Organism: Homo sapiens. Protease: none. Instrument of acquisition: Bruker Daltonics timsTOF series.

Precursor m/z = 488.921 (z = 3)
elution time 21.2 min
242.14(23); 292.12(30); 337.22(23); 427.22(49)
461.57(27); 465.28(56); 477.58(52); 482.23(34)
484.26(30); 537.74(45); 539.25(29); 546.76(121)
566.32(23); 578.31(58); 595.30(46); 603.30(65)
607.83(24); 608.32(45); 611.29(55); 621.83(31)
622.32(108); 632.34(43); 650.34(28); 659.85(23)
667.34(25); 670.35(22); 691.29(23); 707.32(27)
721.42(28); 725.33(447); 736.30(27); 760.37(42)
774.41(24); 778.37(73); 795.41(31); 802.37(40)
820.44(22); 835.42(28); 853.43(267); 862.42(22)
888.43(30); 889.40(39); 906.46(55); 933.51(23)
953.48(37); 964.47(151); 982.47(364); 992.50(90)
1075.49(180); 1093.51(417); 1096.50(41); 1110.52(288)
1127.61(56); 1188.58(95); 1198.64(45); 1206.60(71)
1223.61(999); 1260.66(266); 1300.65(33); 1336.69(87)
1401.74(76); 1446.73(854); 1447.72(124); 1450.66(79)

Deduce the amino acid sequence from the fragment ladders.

Taking the precursor at m/z 488.921 with its charge of 3+, we get a neutral mass of 1463.741 Da.

y ladder from the C-terminus, baseline water + proton = 19.018:
y2 292.12: +273.10 = tentatively S + W, order unknown
y4 611.29: +319.17 = tentatively R + Y, order unknown
y5 725.33: +114.04 = N
y6 853.43: +128.10 = K
y7 982.47: +129.04 = E
y8 1110.52: +128.05 = Q
y9 1223.61: +113.09 = L/I
y10 1336.69: +113.08 = L/I
From the last y ion to the whole peptide (MH+): 128.06 = Q

Result: QLLQEKN(319.17 Da)(273.10 Da), incomplete where a mass is shown. Read L as L or I.

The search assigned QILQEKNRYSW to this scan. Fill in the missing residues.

319.17: RY, 319.164 by calculation
273.10: SW, 273.111 by calculation
Calculated mass 1463.752 Da; observed 1463.741 Da.

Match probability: 99%
Fragment assignments: {"292.12": "y2", "337.22": "b3-H2O", "427.22": "y6^2+", "465.28": "b4-H2O", "546.76": "y8-H2O^2+", "578.31": "b9-H2O^2+", "603.30": "y9-H2O^2+", "611.29": "y4", "621.83": "b10-H2O^2+", "622.32": "b10-NH3^2+", "659.85": "y10-H2O^2+", "707.32": "y5-H2O", "725.33": "y5", "835.42": "y6-H2O", "853.43": "y6", "982.47": "y7", "1110.52": "y8", "1223.61": "y9", "1260.66": "b10", "1336.69": "y10"}